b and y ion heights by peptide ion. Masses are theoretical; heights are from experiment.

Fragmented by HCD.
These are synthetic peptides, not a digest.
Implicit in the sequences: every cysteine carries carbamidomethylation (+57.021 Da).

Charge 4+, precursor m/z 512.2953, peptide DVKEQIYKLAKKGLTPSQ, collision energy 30
[147.076, 81] y1 | [215.103, 11] b2 | [234.108, 18] y2 | [300.653, 2] b5++ | [331.161, 12] y3 | [343.198, 4] b3 | [357.195, 1] b6++ | [432.209, 3] y4 | [445.266, 3] y12+++ | [472.240, 6] b4
[482.289, 3] b12+++ | [482.961, 2] y13+++ | [538.991, 5] b14+++ | [559.316, 6] b9++ | [568.661, 1] y15+++ | [572.673, 70] b15+++ | [585.864, 3] y11++ | [600.299, 13] b5 | [605.024, 25] b16+++ | [611.359, 10] y16+++
[634.035, 100] b17+++ | [658.882, 4] b11++ | [713.383, 12] b6 | [807.983, 2] b14++ | [858.504, 12] y8 | [876.446, 7] b7 | [1188.662, 2] b10

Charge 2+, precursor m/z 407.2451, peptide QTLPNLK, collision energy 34
[147.113, 21] y1 | [230.114, 3] b2 | [236.150, 10] y4++ | [260.197, 21] y2 | [343.198, 4] b3 | [374.240, 16] y3 | [471.293, 100] y4 | [584.377, 15] y5 | [685.424, 4] y6

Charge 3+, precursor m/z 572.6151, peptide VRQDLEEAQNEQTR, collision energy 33
[175.119, 15] y1 | [250.135, 7] b4++ | [256.177, 5] b2 | [276.167, 18] y2 | [306.677, 3] b5++ | [324.159, 1] y5++ | [371.198, 8] b6++ | [384.235, 3] b3 | [388.188, 3] y6++ | [404.225, 28] y3
[423.707, 2] y7++ | [435.719, 15] b7++ | [471.238, 5] b8++ | [499.262, 55] b4 | [533.268, 40] y4 | [535.267, 1] b9++ | [612.346, 55] b5 | [647.311, 100] y5 | [656.810, 1] b11++ | [741.389, 68] b6
[771.363, 3] b13++ | [775.369, 43] y6 | [846.406, 28] y7 | [870.432, 73] b7 | [941.469, 28] b8 | [975.449, 12] y8 | [1069.527, 8] b9 | [1104.492, 2] y9 | [1183.570, 1] b10

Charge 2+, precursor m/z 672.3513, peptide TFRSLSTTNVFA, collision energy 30
[237.123, 87] y2 | [336.192, 3] y3 | [346.690, 4] b6++ | [397.214, 2] b7++ | [405.224, 4] b3 | [447.738, 3] b8++ | [492.257, 5] b4 | [504.759, 8] b9++ | [554.293, 55] b10++ | [605.341, 27] b5
[627.828, 2] b11++ | [692.373, 17] b6 | [793.420, 19] b7 | [894.468, 20] b8 | [1008.511, 100] b9 | [1107.579, 98] b10

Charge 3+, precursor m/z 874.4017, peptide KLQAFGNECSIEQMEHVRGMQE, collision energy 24
[370.245, 33] b3 | [441.282, 33] b4 | [588.350, 33] b5 | [620.282, 67] y5 | [719.350, 33] y6 | [856.409, 67] y7 | [951.927, 33] b16++ | [985.452, 33] y8 | [1017.427, 100] y17++ | [1090.962, 67] y18++
[1126.480, 67] y19++ | [1190.509, 67] y20++

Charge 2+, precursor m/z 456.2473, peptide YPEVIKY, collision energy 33
[182.081, 48] y1 | [261.123, 12] b2 | [310.176, 52] y2 | [365.710, 6] b6++ | [374.716, 100] y6++ | [390.166, 16] b3 | [423.260, 18] y3 | [489.234, 12] b4 | [522.329, 18] y4 | [602.318, 2] b5
[651.371, 26] y5 | [730.413, 3] b6 | [748.424, 28] y6

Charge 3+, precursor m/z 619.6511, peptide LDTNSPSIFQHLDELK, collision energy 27
[147.113, 9] y1 | [229.118, 47] b2 | [260.197, 17] y2 | [330.166, 7] b3 | [377.708, 2] y6++ | [389.239, 6] y3 | [444.209, 2] b4 | [504.266, 8] y4 | [515.272, 7] y8++ | [531.241, 6] b5
[571.814, 3] y9++ | [615.330, 9] y10++ | [617.350, 7] y5 | [663.856, 100] y11++ | [707.372, 62] y12++ | [715.326, 1] b7 | [754.409, 13] y6 | [764.394, 26] y13++ | [814.918, 68] y14++ | [855.920, 2] b15++
[872.431, 41] y15++ | [882.468, 6] y7 | [1029.536, 14] y8 | [1142.620, 3] y9 | [1229.652, 4] y10 | [1326.705, 10] y11 | [1413.737, 2] y12

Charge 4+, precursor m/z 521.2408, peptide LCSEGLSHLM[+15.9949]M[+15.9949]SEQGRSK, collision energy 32
[147.113, 11] y1 | [234.145, 2] y2 | [274.122, 48] b2 | [288.167, 7] y5++ | [396.204, 6] y7++ | [442.700, 2] b8++ | [447.267, 26] y4 | [469.722, 8] y8++ | [474.887, 9] y12+++ | [499.242, 2] b9++
[512.582, 6] y13+++ | [531.589, 28] y14+++ | [543.239, 9] y9++ | [572.760, 3] b10++ | [574.603, 10] y15+++ | [575.326, 44] y5 | [599.781, 14] y10++ | [603.614, 71] y16+++ | [646.278, 3] b11++ | [656.957, 60] y17+++
[668.311, 23] y11++ | [704.369, 19] y6 | [711.827, 47] y12++ | [768.369, 10] y13++ | [791.401, 16] y7 | [796.880, 100] y14++ | [861.401, 31] y15++ | [904.917, 14] y16++ | [938.436, 8] y8 | [1085.471, 3] y9
[1198.555, 2] y10

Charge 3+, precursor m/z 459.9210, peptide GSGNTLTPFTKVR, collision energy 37
[145.061, 16] b2 | [175.119, 22] y1 | [274.187, 10] y2 | [325.703, 6] y5++ | [374.229, 42] y6++ | [402.282, 10] y3 | [424.753, 16] y7++ | [503.330, 39] y4 | [650.398, 35] y5 | [747.451, 100] y6
[848.499, 31] y7 | [961.583, 6] y8

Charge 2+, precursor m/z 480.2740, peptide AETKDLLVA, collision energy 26
[189.123, 23] y2 | [201.087, 7] b2 | [386.216, 4] b7++ | [435.750, 1] b8++ | [545.257, 4] b5 | [658.341, 22] b6 | [759.461, 9] y7 | [771.425, 100] b7 | [870.493, 8] b8

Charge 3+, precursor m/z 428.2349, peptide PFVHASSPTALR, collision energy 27
[175.119, 13] y1 | [241.132, 53] b4++ | [245.128, 13] b2 | [276.650, 35] b5++ | [279.174, 100] y5++ | [288.203, 8] y2 | [320.166, 40] b6++ | [322.690, 9] y6++ | [344.197, 7] b3 | [359.240, 34] y3
[363.682, 16] b7++ | [460.288, 49] y4 | [462.732, 2] b9++ | [470.254, 32] y9++ | [481.256, 27] b4 | [519.788, 7] y10++ | [552.293, 7] b5 | [557.341, 74] y5 | [593.322, 15] y11++ | [639.325, 4] b6
[644.373, 22] y6 | [726.357, 8] b7 | [731.405, 21] y7 | [802.442, 11] y8 | [939.501, 2] y9